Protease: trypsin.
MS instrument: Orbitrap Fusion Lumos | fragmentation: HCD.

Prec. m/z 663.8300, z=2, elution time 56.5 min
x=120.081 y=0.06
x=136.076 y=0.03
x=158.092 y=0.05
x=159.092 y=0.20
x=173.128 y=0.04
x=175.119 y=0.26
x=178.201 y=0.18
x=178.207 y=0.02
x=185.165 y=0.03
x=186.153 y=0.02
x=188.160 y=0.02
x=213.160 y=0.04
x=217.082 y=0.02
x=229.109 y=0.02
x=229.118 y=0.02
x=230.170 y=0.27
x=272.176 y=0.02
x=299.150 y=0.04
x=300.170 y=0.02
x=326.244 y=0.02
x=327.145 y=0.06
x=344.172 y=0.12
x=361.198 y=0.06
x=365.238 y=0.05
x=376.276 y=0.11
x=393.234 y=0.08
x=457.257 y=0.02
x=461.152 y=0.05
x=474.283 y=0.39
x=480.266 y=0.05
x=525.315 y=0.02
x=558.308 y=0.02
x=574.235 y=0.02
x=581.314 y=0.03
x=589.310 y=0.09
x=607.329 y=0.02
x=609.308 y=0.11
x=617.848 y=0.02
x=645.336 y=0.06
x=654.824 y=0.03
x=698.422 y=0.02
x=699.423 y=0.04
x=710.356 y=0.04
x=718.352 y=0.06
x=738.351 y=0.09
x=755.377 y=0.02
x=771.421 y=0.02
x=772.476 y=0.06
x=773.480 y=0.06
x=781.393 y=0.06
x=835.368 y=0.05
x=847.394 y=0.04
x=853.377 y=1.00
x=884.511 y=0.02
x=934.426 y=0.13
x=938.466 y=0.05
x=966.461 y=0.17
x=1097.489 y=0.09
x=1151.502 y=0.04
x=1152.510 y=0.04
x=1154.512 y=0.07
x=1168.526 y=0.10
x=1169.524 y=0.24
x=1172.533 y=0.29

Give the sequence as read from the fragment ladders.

The precursor ion (m/z 663.8300, charge 2+) has a neutral mass of 1325.645 Da.

y series, reading in from the C-terminus, initial value water plus a proton (19.018):
y1 175.119: +156.101 = R
y2 361.198: +186.079 = W
y3 474.283: +113.085 = L/I
y4 589.310: +115.027 = D
y5 718.352: +129.042 = E
y6 847.394: +129.042 = E
y7 934.426: +87.032 = S
Subtract the last y ion from the whole peptide (MH+): 392.23 = Y with the terminal +229.16

b ladder, read from the N-terminal end, beginning with a proton (1.007):
b1 393.234: +392.227 = Y with the terminal +229.16
b2 480.266: +87.032 = S
b3 609.308: +129.042 = E
b4 738.351: +129.043 = E
b5 853.377: +115.026 = D
b6 966.461: +113.084 = L/I
From the final b ion to the whole peptide (MH+ minus water): 342.18 = a gap, perhaps R + W

Match: [+229.1629]-YSEEDIWR, calculated mass 1325.645 Da. These steps cannot tell L from I.

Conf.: 99%
Fragment annotation:
| m/z | ion |
|---|---|
| 175.119 | y1 |
| 361.198 | y2 |
| 474.283 | y3 |
| 589.310 | y4 |
| 718.352 | y5 |
| 847.394 | y6 |
| 934.426 | y7 |
| 393.234 | b1 |
| 480.266 | b2 |
| 609.308 | b3 |
| 738.351 | b4 |
| 853.377 | b5 |
| 966.461 | b6 |
| 158.092 | y1-NH3 |
| 344.172 | y2-NH3 |
| 457.257 | y3-NH3 |
| 835.368 | b5-H2O |
| 365.238 | a1 |
| 581.314 | a3 |
| 710.356 | a4 |
| 938.466 | a6 |
| 654.824 | prec-H2O^2+ |
| 217.082 | int. SE |
| 229.118 | int. DI |
| 272.176 | int. IW-CO |
| 300.170 | int. IW |
| 461.152 | int. SEED |
| 136.076 | imm. Y |
| 159.092 | imm. W |
| 230.170 | cleaved tag |